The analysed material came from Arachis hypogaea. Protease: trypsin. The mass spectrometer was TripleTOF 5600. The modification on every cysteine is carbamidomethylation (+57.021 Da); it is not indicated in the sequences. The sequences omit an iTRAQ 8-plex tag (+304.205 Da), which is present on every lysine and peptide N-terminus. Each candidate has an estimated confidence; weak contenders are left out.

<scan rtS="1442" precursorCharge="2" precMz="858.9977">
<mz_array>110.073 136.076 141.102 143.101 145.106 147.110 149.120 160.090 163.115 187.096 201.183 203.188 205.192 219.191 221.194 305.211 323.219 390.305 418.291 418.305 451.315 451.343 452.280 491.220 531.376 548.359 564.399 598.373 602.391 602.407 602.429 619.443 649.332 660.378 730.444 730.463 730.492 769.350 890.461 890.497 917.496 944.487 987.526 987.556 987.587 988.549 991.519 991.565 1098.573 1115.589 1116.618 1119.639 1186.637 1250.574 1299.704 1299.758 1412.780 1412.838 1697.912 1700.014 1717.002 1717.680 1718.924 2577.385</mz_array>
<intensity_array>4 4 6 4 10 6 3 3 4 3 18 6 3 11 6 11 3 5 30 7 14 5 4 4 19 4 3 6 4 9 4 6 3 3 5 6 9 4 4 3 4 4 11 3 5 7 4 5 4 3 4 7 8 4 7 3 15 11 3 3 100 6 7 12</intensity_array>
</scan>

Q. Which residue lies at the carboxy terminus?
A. Residue: lysine (K).

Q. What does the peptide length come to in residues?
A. The peptide is 9 residues long.

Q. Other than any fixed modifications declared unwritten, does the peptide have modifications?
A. No, nothing to report.

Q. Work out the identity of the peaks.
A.
y1: 451.315
y2: 598.373
y4: 890.497
y5: 987.556
y6: 1115.589
y7: 1186.637
y8: 1299.704
b1: 418.291
b2: 531.376
b3: 602.407
b4: 730.463
b7: 1119.639
y6-17: 1098.573
a1: 390.305
p: 1717.002
imm. Y: 136.076
tag ion: 305.211

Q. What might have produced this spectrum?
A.
* IIAQPYEFK, probability 0.99

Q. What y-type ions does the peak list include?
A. y1, y2, y4, y5, y6, y7 and y8.

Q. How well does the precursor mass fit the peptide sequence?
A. Calculated m/z: 859.0109; error: -15.3 ppm.

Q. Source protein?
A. peptidylprolyl isomerase (Ahy_Scaffold1g107310, A0A444WVD6), residues 149 to 157.